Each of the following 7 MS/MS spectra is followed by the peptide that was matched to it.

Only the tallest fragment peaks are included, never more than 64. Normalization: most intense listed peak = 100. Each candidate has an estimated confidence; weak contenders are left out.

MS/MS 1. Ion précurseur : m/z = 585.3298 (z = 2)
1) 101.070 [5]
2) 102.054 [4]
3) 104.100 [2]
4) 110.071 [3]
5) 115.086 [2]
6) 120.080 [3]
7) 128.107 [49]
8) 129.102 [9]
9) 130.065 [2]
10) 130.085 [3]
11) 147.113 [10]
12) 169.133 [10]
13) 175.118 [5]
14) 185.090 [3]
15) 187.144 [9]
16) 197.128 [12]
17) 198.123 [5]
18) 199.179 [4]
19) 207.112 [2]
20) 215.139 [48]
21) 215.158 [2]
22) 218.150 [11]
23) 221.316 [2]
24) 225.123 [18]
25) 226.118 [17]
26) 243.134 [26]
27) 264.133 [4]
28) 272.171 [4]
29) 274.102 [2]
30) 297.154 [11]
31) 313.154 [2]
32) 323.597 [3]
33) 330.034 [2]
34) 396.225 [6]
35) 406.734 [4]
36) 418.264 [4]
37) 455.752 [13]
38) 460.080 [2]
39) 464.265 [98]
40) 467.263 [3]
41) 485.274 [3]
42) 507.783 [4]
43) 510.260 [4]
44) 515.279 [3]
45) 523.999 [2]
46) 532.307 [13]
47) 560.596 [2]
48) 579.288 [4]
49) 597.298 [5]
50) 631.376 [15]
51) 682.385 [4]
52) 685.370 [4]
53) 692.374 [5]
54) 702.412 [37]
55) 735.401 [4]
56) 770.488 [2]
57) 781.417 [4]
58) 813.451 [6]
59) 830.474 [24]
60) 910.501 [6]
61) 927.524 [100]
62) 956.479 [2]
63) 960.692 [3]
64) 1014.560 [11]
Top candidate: [Acetyl]-LSPQAVNSIAK (secure)
Mods: acetylation on the N-terminus | Backbone bonds with an ion: 9 of 10 | Organism: Homo sapiens | Neutral mass: 1168.645 Da
Peak annotations: 101.070 (imm(Q)) | 128.107 (a1) | 129.102 (y1-H2O) | 130.085 (y1-NH3) | 147.113 (y1) | 185.090 (int(SP)) | 198.123 (int(PQ-CO)) | 215.139 (a2) | 218.150 (y2) | 225.123 (b2-H2O) | 226.118 (int(PQ)) | 243.134 (b2) | 297.154 (int(PQA)) | 396.225 (int(PQAV)) | 406.734 (y8-H2O++) | 418.264 (y4) | 455.752 (y9-NH3++) | 464.265 (y9++) | 507.783 (y10++) | 515.279 (y5-NH3) | 532.307 (y5) | 597.298 (int(PQAVNS)) | 631.376 (y6) | 702.412 (y7) | 813.451 (y8-NH3) | 830.474 (y8) | 910.501 (y9-NH3) | 927.524 (y9) | 1014.560 (y10)

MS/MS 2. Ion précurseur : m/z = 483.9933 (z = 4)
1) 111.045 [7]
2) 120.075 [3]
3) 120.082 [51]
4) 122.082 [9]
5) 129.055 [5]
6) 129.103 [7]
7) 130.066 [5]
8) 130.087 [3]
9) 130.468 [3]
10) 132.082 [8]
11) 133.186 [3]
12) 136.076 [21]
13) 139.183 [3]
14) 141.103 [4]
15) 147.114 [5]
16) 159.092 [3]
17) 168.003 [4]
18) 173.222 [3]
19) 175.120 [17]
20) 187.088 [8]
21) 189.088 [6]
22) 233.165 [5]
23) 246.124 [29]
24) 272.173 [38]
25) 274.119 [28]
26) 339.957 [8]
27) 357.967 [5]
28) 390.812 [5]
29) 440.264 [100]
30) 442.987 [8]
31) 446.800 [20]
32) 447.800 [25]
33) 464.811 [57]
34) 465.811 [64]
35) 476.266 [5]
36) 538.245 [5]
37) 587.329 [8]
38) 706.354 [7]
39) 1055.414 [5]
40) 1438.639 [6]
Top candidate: SWSEEKWHYLFPAPR (probable)
Mods: none | Backbone bonds with an ion: 5 of 14 | Organism: Homo sapiens | Neutral mass: 1931.944 Da
Peak annotations: 120.082 (imm(F)) | 136.076 (imm(Y)) | 159.092 (imm(W)) | 175.120 (y1) | 246.124 (a2) | 272.173 (y2) | 274.119 (b2) | 440.264 (y4) | 587.329 (y5)

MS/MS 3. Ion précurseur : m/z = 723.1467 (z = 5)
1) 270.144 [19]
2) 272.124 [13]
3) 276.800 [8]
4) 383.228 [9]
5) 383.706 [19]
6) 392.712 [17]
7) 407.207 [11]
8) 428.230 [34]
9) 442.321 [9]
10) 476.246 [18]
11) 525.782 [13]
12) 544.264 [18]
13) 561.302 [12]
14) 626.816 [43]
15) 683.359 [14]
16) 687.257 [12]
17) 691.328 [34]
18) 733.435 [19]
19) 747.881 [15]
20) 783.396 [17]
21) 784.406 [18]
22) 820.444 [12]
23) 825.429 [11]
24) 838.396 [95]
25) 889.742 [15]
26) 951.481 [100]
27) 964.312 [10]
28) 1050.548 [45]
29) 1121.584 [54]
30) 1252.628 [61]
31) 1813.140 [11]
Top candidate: ISSIQATTAAGSGHPTSC[Carbamidomethyl]C[Carbamidomethyl]SAAEIMAVLFFHTMR with an M+1 precursor (probable)
Mods: carbamidomethylation on C18 and carbamidomethylation on C19 | Backbone bonds with an ion: 12 of 33 | Organism: Homo sapiens | Neutral mass: 3610.697 Da (M+1 peak)
Peak annotations: 270.144 (b3-H2O) | 272.124 (int(AAE)) | 383.228 (b4-H2O) | 407.207 (y3) | 476.246 (y7++) | 525.782 (y8++) | 544.264 (y4) | 561.302 (y9++) | 626.816 (y10++) | 683.359 (y11++) | 691.328 (y5) | 747.881 (y12++) | 783.396 (y13++) | 784.406 (b8-H2O) | 838.396 (y6) | 889.742 (y24+++) | 951.481 (y7) | 1050.548 (y8) | 1121.584 (y9) | 1252.628 (y10)

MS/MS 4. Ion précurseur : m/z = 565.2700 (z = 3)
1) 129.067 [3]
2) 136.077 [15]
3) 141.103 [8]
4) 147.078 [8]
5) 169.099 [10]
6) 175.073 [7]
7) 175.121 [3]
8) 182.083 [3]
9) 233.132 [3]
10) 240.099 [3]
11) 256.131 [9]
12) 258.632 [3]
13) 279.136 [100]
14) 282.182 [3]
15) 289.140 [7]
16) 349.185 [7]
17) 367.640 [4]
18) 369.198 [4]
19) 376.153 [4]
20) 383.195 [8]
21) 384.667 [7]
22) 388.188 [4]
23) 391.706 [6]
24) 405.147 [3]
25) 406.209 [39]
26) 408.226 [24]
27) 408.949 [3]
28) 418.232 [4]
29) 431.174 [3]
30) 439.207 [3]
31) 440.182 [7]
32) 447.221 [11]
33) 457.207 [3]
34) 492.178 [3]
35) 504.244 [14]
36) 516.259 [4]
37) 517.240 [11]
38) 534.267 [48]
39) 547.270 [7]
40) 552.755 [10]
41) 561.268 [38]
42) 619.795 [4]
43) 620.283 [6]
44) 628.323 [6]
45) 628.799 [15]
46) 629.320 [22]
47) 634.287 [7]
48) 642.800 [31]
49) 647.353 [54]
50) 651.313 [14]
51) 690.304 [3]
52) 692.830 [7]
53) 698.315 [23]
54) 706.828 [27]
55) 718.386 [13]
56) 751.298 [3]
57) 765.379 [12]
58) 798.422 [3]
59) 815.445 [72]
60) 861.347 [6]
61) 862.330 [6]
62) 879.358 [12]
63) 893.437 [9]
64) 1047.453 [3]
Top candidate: SSVNSM[Oxidation]EQPALQGSSR (secure)
Mods: oxidation on M6 | Backbone bonds with an ion: 10 of 15 | Organism: Homo sapiens | Neutral mass: 1692.788 Da
Peak annotations: 141.103 (int(PA-CO)) | 147.078 (a2) | 169.099 (int(PA)) | 175.073 (b2) | 175.121 (y1) | 256.131 (b3-H2O) | 258.632 (y5-H2O++) | 282.182 (int(PAL)) | 349.185 (y3) | 388.188 (b4) | 405.147 (int(M[Oxidation]EQ)) | 406.209 (y4) | 408.226 (y8++) | 457.207 (b5-H2O) | 492.178 (int(SM[Oxidation]EQ)) | 516.259 (y5-H2O) | 517.240 (y5-NH3) | 534.267 (y5) | 647.353 (y6) | 718.386 (y7) | 751.298 (b7) | 798.422 (y8-NH3) | 815.445 (y8) | 861.347 (b8-H2O) | 862.330 (b8-NH3) | 879.358 (b8) | 1047.453 (b10)

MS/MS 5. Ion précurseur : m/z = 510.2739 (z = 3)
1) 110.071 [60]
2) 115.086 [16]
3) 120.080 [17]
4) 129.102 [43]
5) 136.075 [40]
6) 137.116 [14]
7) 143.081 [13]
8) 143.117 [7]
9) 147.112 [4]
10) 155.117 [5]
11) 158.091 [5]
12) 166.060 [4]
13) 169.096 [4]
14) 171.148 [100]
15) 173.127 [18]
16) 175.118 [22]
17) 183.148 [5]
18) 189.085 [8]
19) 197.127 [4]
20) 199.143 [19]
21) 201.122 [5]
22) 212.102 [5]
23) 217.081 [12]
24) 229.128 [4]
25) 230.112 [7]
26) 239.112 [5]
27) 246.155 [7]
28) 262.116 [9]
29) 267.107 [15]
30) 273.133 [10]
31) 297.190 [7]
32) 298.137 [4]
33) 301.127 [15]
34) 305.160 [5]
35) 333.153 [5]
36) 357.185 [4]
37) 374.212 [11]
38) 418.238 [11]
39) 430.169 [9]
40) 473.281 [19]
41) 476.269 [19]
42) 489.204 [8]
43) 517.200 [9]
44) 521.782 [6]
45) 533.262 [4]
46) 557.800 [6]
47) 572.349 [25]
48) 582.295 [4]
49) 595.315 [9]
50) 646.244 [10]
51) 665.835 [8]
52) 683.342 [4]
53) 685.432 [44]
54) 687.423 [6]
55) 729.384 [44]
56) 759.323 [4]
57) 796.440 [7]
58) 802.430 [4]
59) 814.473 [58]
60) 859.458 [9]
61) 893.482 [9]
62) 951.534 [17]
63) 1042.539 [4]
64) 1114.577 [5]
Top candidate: VVSQ[Deamidated]YHELVVQAR (secure)
Mods: deamidation on Q4 | Backbone bonds with an ion: 10 of 12 | Organism: Homo sapiens | Neutral mass: 1527.800 Da
Peak annotations: 110.071 (imm(H)) | 136.075 (imm(Y)) | 158.091 (y1-NH3) | 171.148 (a2) | 175.118 (y1) | 189.085 (int(SQ[Deamidated]-CO)) | 199.143 (b2) | 217.081 (int(SQ[Deamidated])) | 229.128 (y2-NH3) | 239.112 (int(HE-CO)) | 246.155 (y2) | 267.107 (int(HE)) | 273.133 (int(YH-CO)) | 301.127 (int(YH)) | 357.185 (y3-NH3) | 374.212 (y3) | 430.169 (int(Q[Deamidated]YH)) | 473.281 (y4) | 476.269 (y8++) | 517.200 (int(SQ[Deamidated]YH)) | 557.800 (y9++) | 572.349 (y5) | 665.835 (y11++) | 685.432 (y6) | 814.473 (y7) | 951.534 (y8)

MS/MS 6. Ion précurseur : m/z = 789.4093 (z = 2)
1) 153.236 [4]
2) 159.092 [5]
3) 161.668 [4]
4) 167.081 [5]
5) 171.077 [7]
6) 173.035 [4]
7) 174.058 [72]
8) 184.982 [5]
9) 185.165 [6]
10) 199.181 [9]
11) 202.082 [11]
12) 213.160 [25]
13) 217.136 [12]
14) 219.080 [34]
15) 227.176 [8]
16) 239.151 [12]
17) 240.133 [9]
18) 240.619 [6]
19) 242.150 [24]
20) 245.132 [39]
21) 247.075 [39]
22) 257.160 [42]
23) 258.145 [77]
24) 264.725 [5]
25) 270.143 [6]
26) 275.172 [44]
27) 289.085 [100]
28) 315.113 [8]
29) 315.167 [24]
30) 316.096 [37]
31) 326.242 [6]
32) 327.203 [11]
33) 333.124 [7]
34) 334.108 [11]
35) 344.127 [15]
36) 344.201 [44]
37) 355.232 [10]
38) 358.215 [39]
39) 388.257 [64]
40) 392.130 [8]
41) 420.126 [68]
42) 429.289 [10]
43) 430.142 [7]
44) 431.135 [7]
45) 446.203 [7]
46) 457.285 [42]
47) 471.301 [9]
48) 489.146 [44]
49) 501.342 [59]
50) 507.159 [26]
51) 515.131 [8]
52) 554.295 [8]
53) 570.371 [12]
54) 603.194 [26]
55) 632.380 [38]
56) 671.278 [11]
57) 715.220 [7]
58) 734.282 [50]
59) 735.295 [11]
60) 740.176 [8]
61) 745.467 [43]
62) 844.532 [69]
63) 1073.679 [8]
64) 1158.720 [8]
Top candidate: [Acetyl]-MDMSNIVLMLIQK (secure)
Mods: acetylation on the N-terminus | Backbone bonds with an ion: 10 of 12 | Organism: Homo sapiens | Neutral mass: 1576.804 Da
Peak annotations: 174.058 (b1) | 185.165 (int(IV-CO)) | 199.181 (int(LI-CO)) | 202.082 (int(SN)) | 213.160 (int(IV)) | 217.136 (int(LM-CO)) | 219.080 (int(MS)) | 227.176 (int(LI)) | 242.150 (int(IQ)) | 245.132 (int(LM)) | 247.075 (int(DM)) | 257.160 (y2-H2O) | 258.145 (y2-NH3) | 275.172 (y2) | 289.085 (b2) | 315.113 (int(MSN-H2O)) | 315.167 (int(SNI)) | 316.096 (int(DMS-H2O)) | 326.242 (int(IVL)) | 327.203 (int(NIV)) | 333.124 (int(MSN)) | 334.108 (int(DMS)) | 344.201 (int(VLM)) | 355.232 (int(LIQ)) | 358.215 (int(LML)) | 388.257 (y3) | 392.130 (a3) | 420.126 (b3) | 457.285 (int(IVLM)) | 471.301 (int(LMLI)) | 489.146 (b4-H2O) | 501.342 (y4) | 507.159 (b4) | 603.194 (b5-H2O) | 632.380 (y5) | 734.282 (b6) | 745.467 (y6) | 844.532 (y7)

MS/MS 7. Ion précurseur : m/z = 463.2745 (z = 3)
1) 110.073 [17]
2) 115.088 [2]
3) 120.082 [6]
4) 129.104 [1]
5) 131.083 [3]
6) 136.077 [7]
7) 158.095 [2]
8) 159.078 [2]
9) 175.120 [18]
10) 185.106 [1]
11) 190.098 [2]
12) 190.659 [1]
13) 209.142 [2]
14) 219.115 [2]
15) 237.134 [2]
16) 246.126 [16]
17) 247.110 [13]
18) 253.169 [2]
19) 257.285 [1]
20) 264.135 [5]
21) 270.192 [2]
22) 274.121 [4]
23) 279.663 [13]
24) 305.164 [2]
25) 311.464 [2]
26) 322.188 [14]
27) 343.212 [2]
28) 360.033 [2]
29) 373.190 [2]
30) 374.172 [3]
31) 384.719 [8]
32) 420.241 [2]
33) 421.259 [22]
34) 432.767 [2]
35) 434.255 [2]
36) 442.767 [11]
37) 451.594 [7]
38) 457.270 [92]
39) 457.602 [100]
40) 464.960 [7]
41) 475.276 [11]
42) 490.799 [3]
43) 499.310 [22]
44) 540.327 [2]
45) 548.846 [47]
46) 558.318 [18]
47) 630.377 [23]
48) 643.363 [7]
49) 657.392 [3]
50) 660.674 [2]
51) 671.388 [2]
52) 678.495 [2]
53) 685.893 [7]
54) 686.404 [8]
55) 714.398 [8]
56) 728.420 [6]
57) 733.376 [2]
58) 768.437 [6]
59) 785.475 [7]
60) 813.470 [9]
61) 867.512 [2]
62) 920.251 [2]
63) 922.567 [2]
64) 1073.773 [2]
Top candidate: QYVIRAVHVFR (secure)
Mods: none | Backbone bonds with an ion: 10 of 10 | Organism: Homo sapiens | Neutral mass: 1386.802 Da
Peak annotations: 110.073 (imm(H)) | 120.082 (imm(F)) | 136.077 (imm(Y)) | 158.095 (y1-NH3) | 175.120 (y1) | 209.142 (int(VH-CO)) | 237.134 (int(VH)) | 264.135 (a2) | 270.192 (int(IR)) | 274.121 (b2-H2O) | 279.663 (y4++) | 305.164 (y2-NH3) | 322.188 (y2) | 373.190 (b3-H2O) | 374.172 (b3-NH3) | 421.259 (y3) | 434.255 (y7-NH3++) | 442.767 (y7++) | 457.270 (parent-H2O+++) | 457.602 (parent-NH3+++) | 475.276 (b8-H2O++) | 490.799 (y8-NH3++) | 499.310 (y8++) | 540.327 (y9-NH3++) | 548.846 (y9++) | 558.318 (y4) | 630.377 (y10++) | 643.363 (b5-NH3) | 657.392 (y5) | 714.398 (b6-NH3) | 728.420 (y6) | 813.470 (b7-NH3)

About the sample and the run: The sample under study is from Homo sapiens. Peptides were generated by digestion with trypsin. These are HCD spectra.